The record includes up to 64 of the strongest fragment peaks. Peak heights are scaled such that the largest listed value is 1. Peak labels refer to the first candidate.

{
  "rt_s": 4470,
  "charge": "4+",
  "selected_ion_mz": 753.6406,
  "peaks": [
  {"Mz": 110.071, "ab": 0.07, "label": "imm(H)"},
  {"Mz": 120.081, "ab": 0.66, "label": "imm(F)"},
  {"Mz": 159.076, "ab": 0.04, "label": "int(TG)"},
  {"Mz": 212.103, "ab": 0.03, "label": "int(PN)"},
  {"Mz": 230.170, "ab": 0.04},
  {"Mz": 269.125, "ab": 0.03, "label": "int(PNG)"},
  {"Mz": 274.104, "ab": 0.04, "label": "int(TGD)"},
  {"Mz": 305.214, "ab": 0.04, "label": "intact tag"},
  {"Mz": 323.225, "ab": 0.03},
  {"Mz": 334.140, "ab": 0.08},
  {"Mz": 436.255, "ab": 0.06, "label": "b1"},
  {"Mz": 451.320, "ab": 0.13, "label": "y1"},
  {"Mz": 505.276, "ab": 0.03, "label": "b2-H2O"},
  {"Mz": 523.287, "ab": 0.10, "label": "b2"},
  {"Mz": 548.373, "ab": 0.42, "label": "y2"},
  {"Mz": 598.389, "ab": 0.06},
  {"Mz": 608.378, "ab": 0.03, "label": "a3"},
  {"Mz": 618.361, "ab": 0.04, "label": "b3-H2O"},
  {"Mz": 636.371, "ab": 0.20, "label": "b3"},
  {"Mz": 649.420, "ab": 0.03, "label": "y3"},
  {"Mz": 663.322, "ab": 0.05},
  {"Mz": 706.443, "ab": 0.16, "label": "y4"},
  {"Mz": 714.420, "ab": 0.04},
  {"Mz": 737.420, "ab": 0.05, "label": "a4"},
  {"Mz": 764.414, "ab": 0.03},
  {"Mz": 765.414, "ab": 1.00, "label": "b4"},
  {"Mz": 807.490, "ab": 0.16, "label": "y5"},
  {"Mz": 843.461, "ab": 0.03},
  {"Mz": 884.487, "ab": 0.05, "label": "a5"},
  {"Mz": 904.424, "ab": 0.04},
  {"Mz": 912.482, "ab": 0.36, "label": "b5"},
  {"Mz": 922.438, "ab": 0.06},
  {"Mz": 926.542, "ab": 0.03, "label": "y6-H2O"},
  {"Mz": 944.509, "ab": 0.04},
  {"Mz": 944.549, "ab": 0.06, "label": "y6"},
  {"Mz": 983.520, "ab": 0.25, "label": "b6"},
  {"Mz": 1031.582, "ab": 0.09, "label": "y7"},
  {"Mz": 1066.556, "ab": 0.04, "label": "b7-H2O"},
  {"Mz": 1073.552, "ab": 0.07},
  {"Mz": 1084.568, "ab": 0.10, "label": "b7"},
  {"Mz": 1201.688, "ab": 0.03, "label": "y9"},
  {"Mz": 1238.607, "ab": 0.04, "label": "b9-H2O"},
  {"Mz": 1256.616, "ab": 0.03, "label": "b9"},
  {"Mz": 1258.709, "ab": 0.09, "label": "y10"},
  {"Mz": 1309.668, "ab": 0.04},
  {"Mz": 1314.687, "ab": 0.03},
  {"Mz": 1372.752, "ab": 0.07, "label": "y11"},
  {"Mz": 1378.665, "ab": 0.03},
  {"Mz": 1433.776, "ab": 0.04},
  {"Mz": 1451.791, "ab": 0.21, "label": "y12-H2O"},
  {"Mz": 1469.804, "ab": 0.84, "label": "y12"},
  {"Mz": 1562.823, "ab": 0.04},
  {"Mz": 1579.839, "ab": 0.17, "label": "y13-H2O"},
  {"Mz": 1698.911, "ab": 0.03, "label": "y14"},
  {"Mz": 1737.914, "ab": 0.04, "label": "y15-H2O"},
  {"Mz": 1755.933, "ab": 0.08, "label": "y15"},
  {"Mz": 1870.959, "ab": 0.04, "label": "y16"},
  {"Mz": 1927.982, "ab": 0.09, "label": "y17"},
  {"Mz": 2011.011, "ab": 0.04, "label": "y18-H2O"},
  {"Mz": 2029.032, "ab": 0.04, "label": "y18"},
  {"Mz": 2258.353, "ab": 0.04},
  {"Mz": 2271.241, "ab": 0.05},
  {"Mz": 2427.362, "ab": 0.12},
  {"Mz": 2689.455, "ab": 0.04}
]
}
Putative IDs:
1) [TMTpro]-MSLEFATGDGTQPNGGLSHTGTPK[TMTpro] | secure
Formula: C117[13C]14H209N31[15N]4O43S; Monoisotopic mass: 3010.5315 Da; Share of listed intensity explained: 86%; Cleavages seen: 21 of 23; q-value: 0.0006; Taxon: Rattus norvegicus; Residues whose order the peaks leave open: T11-Q12, G16-L17

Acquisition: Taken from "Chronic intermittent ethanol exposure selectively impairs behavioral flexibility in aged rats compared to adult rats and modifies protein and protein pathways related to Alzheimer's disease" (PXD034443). The analysed material came from Rattus norvegicus. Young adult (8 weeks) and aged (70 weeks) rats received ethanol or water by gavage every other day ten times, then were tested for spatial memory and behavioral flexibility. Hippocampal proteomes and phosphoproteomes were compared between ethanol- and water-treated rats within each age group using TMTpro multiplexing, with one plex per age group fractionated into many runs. The sample was digested using trypsin. The experiment used Q Exactive HF as its mass spectrometer.